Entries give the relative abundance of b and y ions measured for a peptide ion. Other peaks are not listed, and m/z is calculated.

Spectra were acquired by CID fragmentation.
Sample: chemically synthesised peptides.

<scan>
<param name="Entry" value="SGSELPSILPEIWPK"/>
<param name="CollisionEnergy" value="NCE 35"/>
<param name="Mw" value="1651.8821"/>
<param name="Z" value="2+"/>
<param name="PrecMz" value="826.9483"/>
<mass>232.093 244.166 361.135 430.245 474.219 498.300 541.816 543.329 571.272 590.342 646.884 658.304 672.372 711.406 769.424 771.388 783.432 882.508 884.472 981.525 995.592 1082.625 1110.568 1179.677 1223.652 1292.761 1409.731 1421.804 1506.784 1508.836</mass>
<rel_int>2 8 20 47 179 2 2 16 12 45 47 11 6 4 277 136 4 296 142 2 34 36 10 999 51 24 46 1 2 1</rel_int>
<ann>"b3" "y2" "b4" "y3" "b5" "y8^2+" "y9^2+" "y4" "b6" "y10^2+" "y11^2+" "b7" "y5" "y12^2+" "y6" "b8" "y14^2+" "y7" "b9" "b10" "y8" "y9" "b11" "y10" "b12" "y11" "b13" "y12" "b14" "y13"</ann>
</scan>

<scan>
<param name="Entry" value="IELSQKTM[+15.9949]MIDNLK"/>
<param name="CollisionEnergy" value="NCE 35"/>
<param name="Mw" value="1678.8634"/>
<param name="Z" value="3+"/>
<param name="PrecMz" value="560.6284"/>
<mass>243.134 245.137 260.197 350.205 356.218 367.199 374.240 443.250 474.247 489.267 491.241 539.767 555.288 571.309 596.309 602.351 619.318 653.823 662.834 699.404 710.844 719.376 733.391 767.386 783.897 800.451 880.427 947.487 981.474 1078.527 1109.569 1191.611</mass>
<rel_int>128 6 5 2 28 5 36 12 19 43 21 31 8 5 13 13 40 16 264 8 83 999 30 12 119 4 5 3 4 1 1 1</rel_int>
<ann>"b2" "y4^2+" "y2" "b6^2+" "b3" "y6^2+" "y3" "b4" "b8^2+" "y4" "y8^2+" "b9^2+" "y9^2+" "b5" "b10^2+" "y5" "y10^2+" "b11^2+" "y11^2+" "b6" "b12^2+" "y12^2+" "y6" "b13^2+" "y13^2+" "b7" "y7" "b8" "y8" "b9" "y9" "b10"</ann>
</scan>

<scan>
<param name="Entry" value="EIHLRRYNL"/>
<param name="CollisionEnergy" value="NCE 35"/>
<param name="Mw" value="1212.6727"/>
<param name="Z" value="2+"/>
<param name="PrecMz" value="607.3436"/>
<mass>243.134 246.145 283.158 361.209 380.193 403.243 409.208 417.751 484.775 486.280 493.277 541.796 542.822 565.309 649.378 721.410 805.479 834.494 968.542 971.553 1084.637</mass>
<rel_int>10 6 5 5 59 70 9 8 82 191 173 409 999 68 23 13 10 11 3 2 2</rel_int>
<ann>"b2" "y2" "y4^2+" "y5^2+" "b3" "b6^2+" "y3" "y6^2+" "b7^2+" "y7^2+" "b4" "b8^2+" "y8^2+" "y4" "b5" "y5" "b6" "y6" "b7" "y7" "y8"</ann>
</scan>

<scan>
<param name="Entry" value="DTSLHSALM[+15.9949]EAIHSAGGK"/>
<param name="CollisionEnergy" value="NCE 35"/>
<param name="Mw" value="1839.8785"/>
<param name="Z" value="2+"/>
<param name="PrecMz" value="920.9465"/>
<mass>261.156 304.114 332.193 417.198 419.225 435.227 486.726 554.257 556.284 565.287 641.289 644.322 669.368 711.838 712.851 740.405 755.354 769.393 790.872 819.383 825.410 847.894 863.433 869.448 972.445 1016.483 1101.488 1129.567 1172.525 1200.604 1285.609 1287.636 1422.668 1424.695 1509.700 1537.779 1637.759 1694.780</mass>
<rel_int>43 49 68 56 237 28 55 300 578 73 348 31 191 169 999 895 100 87 149 299 427 251 891 315 149 460 233 406 337 440 432 806 341 393 89 12 18 39</rel_int>
<ann>"y3" "b3" "y4" "b4" "y5" "y9^2+" "b9^2+" "b5" "y6" "y11^2+" "b6" "y13^2+" "y7" "b13^2+" "y14^2+" "y8" "b14^2+" "y15^2+" "b15^2+" "b16^2+" "b8" "b17^2+" "y17^2+" "y9" "b9" "y10" "b10" "y11" "b11" "y12" "b12" "y13" "b13" "y14" "b14" "y15" "b16" "b17"</ann>
</scan>

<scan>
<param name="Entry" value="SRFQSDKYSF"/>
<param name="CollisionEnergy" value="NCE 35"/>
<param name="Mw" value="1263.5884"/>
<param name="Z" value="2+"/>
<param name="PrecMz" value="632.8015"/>
<mass>244.140 253.118 303.653 361.167 373.671 391.209 416.182 425.214 437.701 506.746 511.235 519.267 544.277 550.262 589.285 606.299 659.304 721.326 746.336 849.421 874.394 1012.485 1021.463 1099.517</mass>
<rel_int>48 125 2 8 6 32 104 36 1 999 2 269 171 708 15 141 20 531 69 638 11 157 44 8</rel_int>
<ann>"b2" "y2" "b5^2+" "b6^2+" "y6^2+" "b3" "y3" "b7^2+" "y7^2+" "b8^2+" "y8^2+" "b4" "y4" "b9^2+" "y9^2+" "b5" "y5" "b6" "y6" "b7" "y7" "b8" "y8" "b9"</ann>
</scan>

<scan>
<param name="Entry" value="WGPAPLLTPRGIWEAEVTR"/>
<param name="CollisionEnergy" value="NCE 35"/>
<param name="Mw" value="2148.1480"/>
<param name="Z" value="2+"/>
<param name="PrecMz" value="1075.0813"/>
<mass>341.161 375.235 412.198 504.278 509.251 545.314 573.825 575.315 608.825 622.335 630.367 657.352 704.357 707.875 723.406 735.419 764.418 823.446 836.466 869.486 887.967 890.437 933.519 937.502 953.531 982.042 988.025 1003.521 1060.542 1089.620 1146.642 1216.643 1259.726 1313.696 1414.744 1445.805 1527.828 1574.848 1640.912 1645.885 1737.965 1774.927 1809.002 1873.996 1975.044</mass>
<rel_int>72 268 103 55 41 16 29 999 52 54 12 77 151 104 41 122 102 63 74 159 112 165 87 26 467 280 61 146 361 118 38 46 106 134 67 101 66 679 4 93 24 266 4 59 132</rel_int>
<ann>"b3" "y3" "b4" "y4" "b5" "b10^2+" "b11^2+" "y5" "y10^2+" "b6" "b12^2+" "y11^2+" "y6" "y12^2+" "b13^2+" "b7" "y13^2+" "b15^2+" "b8" "y15^2+" "b16^2+" "y7" "b9" "b17^2+" "y17^2+" "y18^2+" "b18^2+" "y8" "y9" "b10" "b11" "y10" "b12" "y11" "y12" "b13" "y13" "b14" "y14" "b15" "y15" "b16" "y16" "b17" "b18"</ann>
</scan>

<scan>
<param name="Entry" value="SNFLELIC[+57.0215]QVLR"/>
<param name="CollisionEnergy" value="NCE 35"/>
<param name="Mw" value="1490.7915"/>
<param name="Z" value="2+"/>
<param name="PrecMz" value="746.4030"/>
<mass>288.203 349.151 387.271 451.268 462.235 515.330 572.331 591.277 645.866 675.361 704.361 788.445 817.445 901.529 977.476 1030.571 1105.535 1143.655 1204.603 1290.724 1317.687 1404.767</mass>
<rel_int>305 113 130 28 90 286 53 176 119 999 311 589 415 407 153 393 117 148 354 57 629 6</rel_int>
<ann>"y2" "b3" "y3" "y7^2+" "b4" "y4" "y9^2+" "b5" "y10^2+" "y5" "b6" "y6" "b7" "y7" "b8" "y8" "b9" "y9" "b10" "y10" "b11" "y11"</ann>
</scan>

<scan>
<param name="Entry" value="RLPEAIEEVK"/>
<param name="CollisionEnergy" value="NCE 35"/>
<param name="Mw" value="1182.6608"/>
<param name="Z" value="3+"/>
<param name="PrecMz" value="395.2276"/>
<mass>147.113 184.126 188.116 246.181 248.648 252.637 270.192 284.166 309.179 340.708 344.697 367.245 375.224 405.229 409.219 457.745 469.751 496.288 504.266 514.287 519.285 567.325 617.350 680.409 688.388 809.452 817.430 938.494</mass>
<rel_int>55 30 2 47 134 33 125 222 530 497 268 186 107 65 4 20 47 342 999 12 104 734 291 44 130 1 4 3</rel_int>
<ann>"y1" "b3^2+" "y3^2+" "y2" "b4^2+" "y4^2+" "b2" "b5^2+" "y5^2+" "b6^2+" "y6^2+" "b3" "y3" "b7^2+" "y7^2+" "y8^2+" "b8^2+" "b4" "y4" "y9^2+" "b9^2+" "b5" "y5" "b6" "y6" "b7" "y7" "b8"</ann>
</scan>

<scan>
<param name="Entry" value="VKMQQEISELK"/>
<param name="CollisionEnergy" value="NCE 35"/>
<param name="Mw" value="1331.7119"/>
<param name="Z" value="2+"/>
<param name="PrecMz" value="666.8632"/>
<mass>228.171 260.197 295.181 308.168 359.211 389.239 429.231 476.271 487.270 537.268 553.282 589.356 593.810 615.328 617.329 718.398 744.371 846.457 857.455 944.487 974.515 1073.530 1105.556 1186.614 1233.651</mass>
<rel_int>84 177 1 2 76 22 4 196 27 17 40 118 14 43 479 130 47 200 131 35 282 304 999 159 4</rel_int>
<ann>"b2" "y2" "y5^2+" "b5^2+" "b3" "y3" "b7^2+" "y4" "b4" "b9^2+" "y9^2+" "y5" "b10^2+" "b5" "y10^2+" "y6" "b6" "y7" "b7" "b8" "y8" "b9" "y9" "b10" "y10"</ann>
</scan>

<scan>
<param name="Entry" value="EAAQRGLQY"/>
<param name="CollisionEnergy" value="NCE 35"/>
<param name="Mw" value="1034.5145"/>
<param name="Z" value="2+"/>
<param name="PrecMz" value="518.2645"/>
<mass>182.081 201.087 272.124 278.646 310.140 363.698 382.706 400.183 423.224 427.728 480.245 556.284 613.305 636.346 726.389 764.405 835.442 854.448 906.479</mass>
<rel_int>446 41 29 1 394 132 150 23 34 999 76 96 23 160 298 88 101 204 1</rel_int>
<ann>"y1" "b2" "b3" "b5^2+" "y2" "b7^2+" "y6^2+" "b4" "y3" "b8^2+" "y4" "b5" "b6" "y5" "b7" "y6" "y7" "b8" "y8"</ann>
</scan>

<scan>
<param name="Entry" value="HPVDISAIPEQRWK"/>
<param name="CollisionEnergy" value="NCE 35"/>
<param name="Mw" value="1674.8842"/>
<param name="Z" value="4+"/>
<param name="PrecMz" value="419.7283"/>
<mass>147.113 167.100 206.455 225.111 235.119 245.150 249.470 281.653 281.821 309.180 319.515 325.169 333.192 334.187 343.194 360.687 372.205 373.701 409.900 417.229 422.227 448.574 449.214 465.756 478.769 481.265 489.293 513.616 514.288 530.277 557.804 562.298 594.306 614.346 617.352 649.330 672.357 720.367 721.394 746.394 765.397 833.452 843.447</mass>
<rel_int>21 8 4 5 21 12 15 50 50 57 27 202 19 13 53 26 335 4 182 1 38 16 146 10 154 21 38 20 999 40 459 184 10 12 28 29 3 103 41 18 1 5 1</rel_int>
<ann>"y1" "y2^2+" "y4^3+" "b4^2+" "b2" "y3^2+" "y5^3+" "b5^2+" "y6^3+" "y4^2+" "y7^3+" "b6^2+" "y2" "b3" "y8^3+" "b7^2+" "y9^3+" "y5^2+" "y10^3+" "b8^2+" "y6^2+" "b12^3+" "b4" "b9^2+" "y7^2+" "y12^3+" "y3" "y13^3+" "y8^2+" "b10^2+" "y9^2+" "b5" "b11^2+" "y10^2+" "y4" "b6" "b12^2+" "b7" "y12^2+" "y5" "b13^2+" "b8" "y6"</ann>
</scan>